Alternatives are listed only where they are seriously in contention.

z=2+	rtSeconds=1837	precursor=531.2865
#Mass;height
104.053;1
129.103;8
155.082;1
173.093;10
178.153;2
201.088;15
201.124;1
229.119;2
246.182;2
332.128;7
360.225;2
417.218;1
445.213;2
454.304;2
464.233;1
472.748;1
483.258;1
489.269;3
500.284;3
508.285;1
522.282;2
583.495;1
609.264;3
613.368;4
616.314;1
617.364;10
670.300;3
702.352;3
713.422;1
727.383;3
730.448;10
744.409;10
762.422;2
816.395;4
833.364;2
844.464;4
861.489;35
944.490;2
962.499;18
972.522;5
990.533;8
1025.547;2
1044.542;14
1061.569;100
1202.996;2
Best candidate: AEMLKENKV, probability 99%
Formula: C45H80N12O15S; Calculated mass: 1060.5587 Da; Precursor mass error: -0.2 ppm; Matched intensity: 73%; Backbone bonds with an ion: 8 of 8; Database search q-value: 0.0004; Species: Homo sapiens
What each peak is: y2 +KV at 246.182; y3 +N at 360.225; y4 +E at 489.269; y5 +K at 617.364; y6 +L at 730.448; y7 +M at 861.489; y8 +E at 990.533; b2 +AE at 201.088; b3 +M at 332.128; b4 +L at 445.213; b6 +KE at 702.352; b7 +N at 816.395; b8 +K at 944.490; b8^2 at 472.748; y6-17 at 713.422; y7-17 at 844.464; y8-18 at 972.522; b8-17^2 at 464.233; a2 at 173.093; a4 at 417.218; parent-18^2 at 522.282; parent at 1061.569; int. KENK at 500.284; M immonium at 104.053

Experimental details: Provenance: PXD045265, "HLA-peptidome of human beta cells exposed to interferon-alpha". The sample was prepared from Homo sapiens. The sample: strain: ECN90 beta-cell line; material: pancreatic beta cells; treatment: interferon-alpha; fraction: even HPLC fractions pool. Prep note: protease digestion skipped. Spectra from Q Exactive HF.